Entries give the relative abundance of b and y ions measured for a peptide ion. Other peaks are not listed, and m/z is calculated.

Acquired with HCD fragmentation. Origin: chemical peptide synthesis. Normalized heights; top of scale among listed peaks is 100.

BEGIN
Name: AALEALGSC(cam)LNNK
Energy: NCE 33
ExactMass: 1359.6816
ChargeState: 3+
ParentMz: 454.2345
|Peak|M/Z|RelativeIntensity [%]|Ion|
|-----|-----|-----|-----|
|1|143.081|42|b2|
|2|147.113|46|y1|
|3|256.166|29|b3|
|4|261.156|52|y2|
|5|324.660|15|y5^2|
|6|375.199|100|y3|
|7|385.208|42|b4|
|8|456.245|28|b5|
|9|488.283|81|y4|
|10|648.313|49|y5|
|11|735.345|25|y6|
|12|792.367|71|y7|
|13|905.451|6|y8|
|14|976.488|9|y9|
END

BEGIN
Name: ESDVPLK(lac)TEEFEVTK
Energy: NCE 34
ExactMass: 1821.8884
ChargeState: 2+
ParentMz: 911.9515
|Peak|M/Z|RelativeIntensity [%]|Ion|
|-----|-----|-----|-----|
|1|147.113|11|y1|
|2|217.082|6|b2|
|3|248.160|27|y2|
|4|332.109|81|b3|
|5|347.229|14|y3|
|6|431.177|6|b4|
|7|476.271|11|y4|
|8|528.230|3|b5|
|9|591.798|3|y9^2|
|10|623.340|22|y5|
|11|641.314|1|b6|
|12|648.340|2|y10^2|
|13|696.866|41|y11^2|
|14|746.401|2|y12^2|
|15|752.383|19|y6|
|16|841.430|1|b7|
|17|881.425|18|y7|
|18|982.473|60|y8|
|19|1182.589|46|y9|
|20|1295.673|15|y10|
|21|1392.726|100|y11|
|22|1491.794|2|y12|
|23|1606.821|1|y13|
END

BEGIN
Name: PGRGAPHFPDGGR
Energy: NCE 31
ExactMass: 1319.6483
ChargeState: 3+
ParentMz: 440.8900
|Peak|M/Z|RelativeIntensity [%]|Ion|
|-----|-----|-----|-----|
|1|175.119|9|y1|
|2|220.124|5|b5^2|
|3|251.124|19|y5^2|
|4|268.651|14|b6^2|
|5|289.162|46|y3|
|6|324.659|4|y6^2|
|7|337.180|83|b7^2|
|8|404.189|11|y4|
|9|410.714|15|b8^2|
|10|439.241|14|b5|
|11|501.242|100|y5|
|12|536.294|8|b6|
|13|648.310|19|y6|
|14|673.353|28|b7|
|15|785.369|1|y7|
|16|820.421|3|b8|
END

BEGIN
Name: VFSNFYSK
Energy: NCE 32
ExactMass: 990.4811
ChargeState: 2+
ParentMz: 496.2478
|Peak|M/Z|RelativeIntensity [%]|Ion|
|-----|-----|-----|-----|
|1|147.113|17|y1|
|2|234.145|28|y2|
|3|247.144|22|b2|
|4|334.176|2|b3|
|5|397.208|35|y3|
|6|446.714|2|y7^2|
|7|544.277|18|y4|
|8|658.320|15|y5|
|9|745.352|100|y6|
|10|892.420|43|y7|
END

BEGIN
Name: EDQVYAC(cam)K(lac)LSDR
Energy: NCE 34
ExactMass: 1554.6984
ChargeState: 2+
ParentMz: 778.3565
|Peak|M/Z|RelativeIntensity [%]|Ion|
|-----|-----|-----|-----|
|1|175.119|100|y1|
|2|245.077|15|b2|
|3|373.135|30|b3|
|4|690.378|13|y5|
END

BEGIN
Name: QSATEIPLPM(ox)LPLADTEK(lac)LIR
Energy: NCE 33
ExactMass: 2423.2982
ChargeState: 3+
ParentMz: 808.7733
|Peak|M/Z|RelativeIntensity [%]|Ion|
|-----|-----|-----|-----|
|1|175.119|12|y1|
|2|216.098|4|b2|
|3|287.135|2|b3|
|4|288.203|6|y2|
|5|388.183|7|b4|
|6|401.287|3|y3|
|7|509.282|2|y8^2|
|8|517.225|4|b5|
|9|601.403|6|y4|
|10|614.351|13|y10^2|
|11|630.309|11|b6|
|12|670.893|3|y11^2|
|13|727.362|8|b7|
|14|730.446|4|y5|
|15|792.937|9|y13^2|
|16|831.493|13|y6|
|17|840.446|16|b8|
|18|946.520|19|y7|
|19|1017.557|29|y8|
|20|1084.534|3|b10|
|21|1130.642|12|y9|
|22|1227.694|100|y10|
|23|1340.778|12|y11|
|24|1487.814|2|y12|
|25|1584.867|3|y13|
END

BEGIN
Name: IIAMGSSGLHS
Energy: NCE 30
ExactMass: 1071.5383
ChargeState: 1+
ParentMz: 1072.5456
|Peak|M/Z|RelativeIntensity [%]|Ion|
|-----|-----|-----|-----|
|1|227.175|10|b2|
|2|243.109|100|y2|
|3|298.213|29|b3|
|4|356.193|16|y3|
|5|413.214|35|y4|
|6|486.274|7|b5|
|7|500.246|33|y5|
|8|587.278|23|y6|
|9|644.300|47|y7|
|10|717.360|35|b8|
|11|775.340|39|y8|
|12|830.444|23|b9|
|13|846.377|50|y9|
|14|959.461|10|y10|
|15|967.503|65|b10|
END

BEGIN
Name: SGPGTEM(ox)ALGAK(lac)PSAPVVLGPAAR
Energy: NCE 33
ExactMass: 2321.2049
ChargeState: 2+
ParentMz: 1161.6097
|Peak|M/Z|RelativeIntensity [%]|Ion|
|-----|-----|-----|-----|
|1|175.119|66|y1|
|2|471.267|14|y5|
|3|584.352|11|y6|
|4|747.298|11|b8|
|5|879.541|16|y9|
|6|1134.663|100|y12|
|7|1334.779|21|y13|
|8|1462.838|30|y15|
END

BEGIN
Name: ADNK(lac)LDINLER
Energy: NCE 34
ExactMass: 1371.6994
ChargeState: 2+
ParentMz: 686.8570
|Peak|M/Z|RelativeIntensity [%]|Ion|
|-----|-----|-----|-----|
|1|175.119|51|y1|
|2|187.071|10|b2|
|3|301.114|9|b3|
|4|304.162|9|y2|
|5|417.246|12|y3|
|6|501.230|24|b4|
|7|531.289|30|y4|
|8|644.373|42|y5|
|9|759.400|100|y6|
|10|872.484|99|y7|
|11|1072.600|21|y8|
|12|1186.643|6|y9|
END

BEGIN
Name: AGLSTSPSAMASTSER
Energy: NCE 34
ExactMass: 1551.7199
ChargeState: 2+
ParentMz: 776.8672
|Peak|M/Z|RelativeIntensity [%]|Ion|
|-----|-----|-----|-----|
|1|175.119|14|y1|
|2|242.150|11|b3|
|3|329.182|10|b4|
|4|518.740|10|y10^2|
|5|650.310|12|y6|
|6|781.351|12|y7|
|7|852.388|8|y8|
|8|939.420|8|y9|
|9|1036.473|100|y10|
|10|1123.505|28|y11|
|11|1224.552|10|y12|
|12|1311.584|12|y13|
END

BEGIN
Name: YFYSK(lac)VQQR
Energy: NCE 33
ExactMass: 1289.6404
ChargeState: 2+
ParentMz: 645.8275
|Peak|M/Z|RelativeIntensity [%]|Ion|
|-----|-----|-----|-----|
|1|175.119|10|y1|
|2|303.178|6|y2|
|3|311.139|27|b2|
|4|365.714|2|y5^2|
|5|381.179|1|b5^2|
|6|409.230|2|y6^2|
|7|431.236|17|y3|
|8|474.202|2|b3|
|9|490.762|3|y7^2|
|10|530.305|24|y4|
|11|561.234|1|b4|
|12|730.421|22|y5|
|13|817.453|68|y6|
|14|980.516|100|y7|
|15|1127.584|13|y8|
END

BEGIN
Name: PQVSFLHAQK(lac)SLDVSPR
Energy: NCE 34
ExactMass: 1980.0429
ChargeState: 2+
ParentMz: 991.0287
|Peak|M/Z|RelativeIntensity [%]|Ion|
|-----|-----|-----|-----|
|1|175.119|69|y1|
|2|226.119|15|b2|
|3|272.172|100|y2|
|4|325.187|19|b3|
|5|359.204|13|y3|
|6|559.287|9|b5|
|7|973.531|26|y8|
|8|1295.674|40|b11|
|9|1408.758|21|b12|
END